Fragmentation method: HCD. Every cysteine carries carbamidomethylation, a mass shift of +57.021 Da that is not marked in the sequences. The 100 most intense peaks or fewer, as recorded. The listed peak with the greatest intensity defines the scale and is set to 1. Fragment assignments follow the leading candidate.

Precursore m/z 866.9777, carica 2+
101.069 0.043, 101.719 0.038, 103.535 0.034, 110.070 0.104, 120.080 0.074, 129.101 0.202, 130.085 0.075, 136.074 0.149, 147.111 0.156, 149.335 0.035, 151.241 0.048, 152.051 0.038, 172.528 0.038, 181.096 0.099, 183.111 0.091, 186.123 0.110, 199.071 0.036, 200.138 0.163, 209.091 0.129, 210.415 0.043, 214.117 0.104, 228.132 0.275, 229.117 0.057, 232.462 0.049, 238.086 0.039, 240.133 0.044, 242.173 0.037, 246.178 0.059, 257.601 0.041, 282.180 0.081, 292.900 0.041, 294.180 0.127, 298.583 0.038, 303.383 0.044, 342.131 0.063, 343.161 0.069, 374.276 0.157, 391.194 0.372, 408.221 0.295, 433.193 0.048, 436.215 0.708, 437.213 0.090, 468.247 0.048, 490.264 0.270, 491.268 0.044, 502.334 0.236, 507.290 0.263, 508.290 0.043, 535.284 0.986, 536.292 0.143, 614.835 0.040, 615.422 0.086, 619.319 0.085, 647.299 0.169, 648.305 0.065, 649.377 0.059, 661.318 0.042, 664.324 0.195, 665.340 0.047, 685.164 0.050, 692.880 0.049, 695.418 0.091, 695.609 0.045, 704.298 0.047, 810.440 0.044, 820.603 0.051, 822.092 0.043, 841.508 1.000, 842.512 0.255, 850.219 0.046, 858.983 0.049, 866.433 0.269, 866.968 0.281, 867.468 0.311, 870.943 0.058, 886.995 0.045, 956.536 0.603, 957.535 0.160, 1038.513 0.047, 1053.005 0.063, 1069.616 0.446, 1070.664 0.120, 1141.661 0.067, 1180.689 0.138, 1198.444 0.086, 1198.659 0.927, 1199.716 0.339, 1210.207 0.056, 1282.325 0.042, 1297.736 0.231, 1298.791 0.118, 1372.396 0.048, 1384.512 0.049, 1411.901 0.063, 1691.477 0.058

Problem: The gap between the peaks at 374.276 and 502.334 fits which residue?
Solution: Gap: 128.058 | Match: glutamine (Q) | Residue mass: 128.059

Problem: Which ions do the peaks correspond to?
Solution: immonium Q at 101.069, y1-H2O at 129.101, y1-NH3 at 130.085, y1 at 147.111, a2 at 181.096, int(NV-CO) at 186.123, int(LN-CO) at 200.138, b2 at 209.091, int(NV) at 214.117, int(LN) at 228.132, int(VE) at 229.117, y2 at 246.178, a3 at 294.180, int(NVE) at 343.161, y3 at 374.276, a4 at 408.221, b4 at 436.215, y4 at 502.334, a5 at 507.290, a5 iso1 at 508.290, b5 at 535.284, b5 iso1 at 536.292, y5 at 615.422, b6-NH3 at 647.299, b6-NH3 iso1 at 648.305, b6 at 664.324, y7 at 841.508, y7 iso1 at 842.512, parent++ at 866.968, parent++ iso1 at 867.468, y8 at 956.536, y8 iso1 at 957.535, y9 at 1069.616, y10 at 1198.659, y11 at 1297.736

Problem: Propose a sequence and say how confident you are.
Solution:
1) [Gln->pyro-Glu]-QPLNVEIDPEIQKVK - 0.99

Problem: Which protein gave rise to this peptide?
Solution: Keratin, type II cytoskeletal 1 (KRT1, P04264), residues 163 to 177.

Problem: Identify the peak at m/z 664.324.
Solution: The ion b6 accounts for m/z 664.324: the first 6 residues (QPLNVE), charge 1+.

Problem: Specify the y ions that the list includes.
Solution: y1, y2, y3, y4, y5, y7, y8, y9, y10 and y11.